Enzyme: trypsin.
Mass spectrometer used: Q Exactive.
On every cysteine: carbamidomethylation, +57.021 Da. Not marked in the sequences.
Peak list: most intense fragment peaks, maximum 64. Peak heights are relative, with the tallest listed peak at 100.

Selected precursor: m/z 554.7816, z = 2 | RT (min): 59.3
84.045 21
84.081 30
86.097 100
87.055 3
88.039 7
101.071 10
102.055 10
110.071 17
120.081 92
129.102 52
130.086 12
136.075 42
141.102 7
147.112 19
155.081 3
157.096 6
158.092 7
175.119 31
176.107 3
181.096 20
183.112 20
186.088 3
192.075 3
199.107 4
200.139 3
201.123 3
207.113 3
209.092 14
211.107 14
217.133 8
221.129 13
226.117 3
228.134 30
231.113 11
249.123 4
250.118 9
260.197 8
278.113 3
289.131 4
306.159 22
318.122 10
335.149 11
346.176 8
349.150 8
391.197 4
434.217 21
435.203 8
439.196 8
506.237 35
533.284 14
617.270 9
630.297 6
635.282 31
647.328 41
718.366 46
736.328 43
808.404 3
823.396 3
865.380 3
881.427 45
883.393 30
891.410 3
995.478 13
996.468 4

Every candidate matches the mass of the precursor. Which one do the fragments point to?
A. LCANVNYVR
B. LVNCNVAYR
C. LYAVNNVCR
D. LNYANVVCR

The answer is D.

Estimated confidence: 99%
Fragment assignments: 175.119 -> y1, 335.149 -> y2, 434.217 -> y3, 533.284 -> y4, 647.328 -> y5, 718.366 -> y6, 881.427 -> y7, 995.478 -> y8, 228.134 -> b2, 391.197 -> b3, 158.092 -> y1-NH3, 318.122 -> y2-NH3, 630.297 -> y5-NH3, 211.107 -> b2-NH3, 200.139 -> a2, 186.088 -> int. AN, 250.118 -> int. NY-CO, 278.113 -> int. NY, 349.150 -> int. NYA, 86.097 -> immonium L/I, 87.055 -> immonium N, 136.075 -> immonium Y